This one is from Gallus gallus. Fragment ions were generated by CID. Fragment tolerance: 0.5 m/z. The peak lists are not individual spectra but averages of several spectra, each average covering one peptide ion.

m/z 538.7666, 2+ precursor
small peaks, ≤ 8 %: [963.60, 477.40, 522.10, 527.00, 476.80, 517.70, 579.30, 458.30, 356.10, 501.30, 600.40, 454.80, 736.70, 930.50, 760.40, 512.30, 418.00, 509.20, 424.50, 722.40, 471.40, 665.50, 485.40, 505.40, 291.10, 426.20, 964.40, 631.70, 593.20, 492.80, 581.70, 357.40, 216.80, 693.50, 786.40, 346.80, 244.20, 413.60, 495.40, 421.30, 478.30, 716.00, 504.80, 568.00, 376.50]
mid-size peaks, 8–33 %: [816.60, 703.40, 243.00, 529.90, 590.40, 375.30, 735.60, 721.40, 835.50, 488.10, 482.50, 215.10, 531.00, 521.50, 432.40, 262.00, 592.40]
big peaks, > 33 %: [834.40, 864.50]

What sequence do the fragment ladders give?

With m/z 538.7666 and charge 2+, the precursor has a neutral mass of 1075.519 Da.

Stepping through the y ions from the C-terminus, beginning from water plus a proton (19.018):
y? 291.10: +272.08 = a stretch of undetermined residues
y? 477.40: +186.30 = W
y? 592.40: +115.00 = D
y? 721.40: +129.00 = E
y? 834.40: +113.00 = L/I
y? 963.60: +129.20 = E
Subtract the last y ion from the whole peptide (MH+): 112.93 = L/I

From a start of one proton (1.007), the b ions read from the N-terminal end:
b2 243.00: +241.99 = a gap (could be E + L/I, or K/Q + N, in either order)
b3 356.10: +113.10 = L/I
b4 485.40: +129.30 = E
b5 600.40: +115.00 = D
b? 930.50: +330.10 = a stretch of undetermined residues
End of the b ladder to MH+ - H2O: 128.02 = K/Q

The complement of y 291.10 lies 144.07 from b 930.50: a gap (could be G + S, in either order)

Combined: LELEDW[144.07 Da](K/Q). These steps give only the mass of each gap. Each L may be isoleucine.

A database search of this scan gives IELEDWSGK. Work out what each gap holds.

SG weighs 144.053, for the gap of 144.07.
Total: 1075.519 Da calculated, 1075.519 Da from the precursor.

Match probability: 99%
Ion assignments: 215.10: a2; 243.00: b2; 291.10: y3; 356.10: b3; 418.00: y7^2; 477.40: y4; 478.30: y4 M+1; 482.50: y8^2; 485.40: b4; 529.90: p-18^2; 592.40: y5; 600.40: b5; 703.40: y6-18; 721.40: y6; 722.40: y6 M+1; 834.40: y7; 835.50: y7 M+1; 930.50: b8; 963.60: y8; 964.40: y8 M+1